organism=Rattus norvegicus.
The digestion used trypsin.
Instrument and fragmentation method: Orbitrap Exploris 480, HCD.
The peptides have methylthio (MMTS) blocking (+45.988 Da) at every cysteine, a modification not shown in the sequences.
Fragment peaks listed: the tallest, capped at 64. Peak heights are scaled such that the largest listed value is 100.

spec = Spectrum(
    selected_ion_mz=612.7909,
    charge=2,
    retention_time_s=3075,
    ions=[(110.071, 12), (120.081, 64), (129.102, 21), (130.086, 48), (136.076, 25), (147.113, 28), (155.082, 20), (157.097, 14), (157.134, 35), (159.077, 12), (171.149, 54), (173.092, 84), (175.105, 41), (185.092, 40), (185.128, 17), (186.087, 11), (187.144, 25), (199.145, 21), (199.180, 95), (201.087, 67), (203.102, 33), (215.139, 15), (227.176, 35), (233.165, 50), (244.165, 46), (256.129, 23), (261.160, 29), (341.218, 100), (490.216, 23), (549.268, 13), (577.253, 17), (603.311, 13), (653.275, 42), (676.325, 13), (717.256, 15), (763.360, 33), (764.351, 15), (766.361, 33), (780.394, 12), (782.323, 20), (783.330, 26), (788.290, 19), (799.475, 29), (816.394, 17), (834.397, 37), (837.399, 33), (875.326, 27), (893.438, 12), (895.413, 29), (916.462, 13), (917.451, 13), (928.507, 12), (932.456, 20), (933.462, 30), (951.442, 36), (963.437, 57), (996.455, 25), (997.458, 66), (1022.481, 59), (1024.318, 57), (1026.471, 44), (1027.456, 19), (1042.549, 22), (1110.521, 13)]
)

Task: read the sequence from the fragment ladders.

The precursor appears at m/z 612.7909 with charge 2+; its neutral mass is 1223.567 Da.

y series, read from the C-terminus, beginning at water plus a proton (19.018):
y1 147.113: +128.095 = K
y2 244.165: +97.052 = P
y3 341.218: +97.053 = P
y4 490.216: +148.998 = C(+45.99)
y5 653.275: +163.059 = Y
y6 766.361: +113.086 = L/I
y7 837.399: +71.038 = A
y8 951.442: +114.043 = N
y9 1022.481: +71.039 = A
The last y ion falls 202.09 short of MH+, which corresponds to a mass that would fit A + M, or T + T

Reading, N- to C-terminus: (202.09 Da)ANALYCPPK (unresolved stretches are given as masses). I and L are not distinguished.

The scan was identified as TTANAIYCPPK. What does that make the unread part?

Gap 202.09 -> TT (202.095)
Its calculated mass is 1223.568 Da, and the precursor gives 1223.567.

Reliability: confident
Fragment assignments: 129.102: y(1)-18, 130.086: y(1)-17, 136.076: immonium Y, 147.113: y(1), 175.105: a(2), 185.092: b(2)-18, 203.102: b(2), 244.165: y(2), 256.129: b(3)-18, 341.218: y(3), 490.216: y(4), 653.275: y(5), 766.361: y(6), 837.399: y(7), 951.442: y(8), 1022.481: y(9)
Probably mixed in: AECSAEECYK [z=2] - 201.087: b(2), 717.256: y(5), 788.290: y(6), 875.326: y(7), 1024.318: y(8)